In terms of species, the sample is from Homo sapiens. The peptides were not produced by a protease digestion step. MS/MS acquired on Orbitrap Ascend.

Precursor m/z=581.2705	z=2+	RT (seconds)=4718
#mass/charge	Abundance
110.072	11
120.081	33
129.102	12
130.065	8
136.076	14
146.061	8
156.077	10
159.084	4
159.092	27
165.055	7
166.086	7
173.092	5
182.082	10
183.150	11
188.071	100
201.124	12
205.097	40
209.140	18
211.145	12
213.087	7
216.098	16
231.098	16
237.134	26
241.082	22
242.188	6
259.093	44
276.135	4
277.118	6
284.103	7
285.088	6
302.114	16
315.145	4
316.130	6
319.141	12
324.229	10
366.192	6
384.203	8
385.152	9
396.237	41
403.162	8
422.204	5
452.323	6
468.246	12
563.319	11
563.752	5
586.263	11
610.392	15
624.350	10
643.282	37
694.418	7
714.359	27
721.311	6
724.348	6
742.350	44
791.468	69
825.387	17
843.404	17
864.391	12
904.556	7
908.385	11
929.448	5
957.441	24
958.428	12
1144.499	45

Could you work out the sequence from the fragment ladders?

The precursor appears at m/z 581.2705 with charge 2+; its neutral mass is 1160.526 Da.

b ladder, read from the N-terminal end, beginning with a proton (1.007):
b2 237.134: +236.127 = a gap that may be H + V (this step gives no order)
b3 384.203: +147.069 = F
b5 586.263: +202.060 = a gap that may be A + M, or C + V, or D + S (this step gives no order)
b6 643.282: +57.019 = G
b7 742.350: +99.068 = V
b8 843.404: +101.054 = T
b9 957.441: +114.037 = N
What is left from the last b ion to MH+ less water: 186.08 = W

Result: [236.127]F[202.060]GVTNW, incomplete where a mass is shown.

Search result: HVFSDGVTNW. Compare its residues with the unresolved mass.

- HV: calculated 236.127, observed 236.127
- SD: calculated 202.059, observed 202.060
Total: 1160.525 Da calculated, 1160.526 Da from the precursor.

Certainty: confident, 99%
Peak labels: 742.350 is b7, 205.097 is y1, 643.282 is b6, 120.081 is immonium F, 714.359 is a7, 159.092 is immonium W, 237.134 is b2, 957.441 is b9, 209.140 is a2, 843.404 is b8, 825.387 is b8-H2O, 302.114 is y2-NH3, 319.141 is y2, 110.072 is immonium H, 908.385 is y8-NH3, 586.263 is b5, 403.162 is y3-NH3, 384.203 is b3, 366.192 is b3-H2O, 724.348 is b7-H2O, 929.448 is a9, 422.204 is b8²⁺